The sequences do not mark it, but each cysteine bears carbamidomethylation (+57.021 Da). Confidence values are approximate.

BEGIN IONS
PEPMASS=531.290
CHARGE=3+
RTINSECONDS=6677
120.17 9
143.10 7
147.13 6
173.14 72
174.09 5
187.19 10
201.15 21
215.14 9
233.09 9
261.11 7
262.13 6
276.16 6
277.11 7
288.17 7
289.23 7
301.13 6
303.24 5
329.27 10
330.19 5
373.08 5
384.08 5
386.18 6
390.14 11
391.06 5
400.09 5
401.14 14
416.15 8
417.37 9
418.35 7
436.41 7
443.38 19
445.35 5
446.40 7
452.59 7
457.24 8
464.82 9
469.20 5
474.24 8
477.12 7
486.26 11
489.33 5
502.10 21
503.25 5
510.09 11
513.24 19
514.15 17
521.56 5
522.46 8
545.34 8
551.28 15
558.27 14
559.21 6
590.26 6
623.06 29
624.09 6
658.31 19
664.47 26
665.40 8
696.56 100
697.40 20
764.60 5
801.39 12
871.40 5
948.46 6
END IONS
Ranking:
1) SIM[+15.9949]ELMNVLELRK (99%)
Modified residues: oxidation on M3 | Theoretical neutral mass: 1590.8473 Da | Matched intensity: 44% | Bond coverage: 10 of 12 | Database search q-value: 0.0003 | Source protein: Structural maintenance of chromosomes protein 3 (Smc3, Q9CW03) | Residues: 1013-1025 | Precursor neutral mass: 1590.848 Da | Order not shown by the fragments: S1-I2, N7-V8
Marked peaks: y1 = 147.13 | a2 = 173.14 | b2 = 201.15 | y2 = 303.24 | y3 = 416.15 | y7^2+ = 436.41 | y11^3+ = 464.82 | b4 = 477.12 | y8^2+ = 502.10 | y4 = 545.34 | y9^2+ = 558.27 | b5 = 590.26 | y10^2+ = 623.06 | y5 = 658.31 | y11^2+ = 696.56 | y7 = 871.40

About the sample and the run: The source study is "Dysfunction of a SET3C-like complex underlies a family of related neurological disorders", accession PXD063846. Taxon: Mus musculus. The study asks how neurodevelopmental disorder genes TBLR1, ANKRD11 and SETD5 assemble with the NCoR corepressor into a SET3C-like complex, and whether pathogenic missense mutations disrupt it. Tagged wild-type or mutant baits (TBLR1-mCherry in TBLR1-null Flp-In T-REx 293 cells, EGFP-ANKRD11, EGFP-SETD5) were immunoprecipitated in triplicate transfections and co-purifying proteins were identified by mass spectrometry. Sample details: material: cells; treatment: bait: wild-type EGFP-ANKRD11. Enzyme used for proteolysis: trypsin. Which fragmentation method? HCD. Low-resolution MS/MS; allow 0.5 m/z on fragment masses.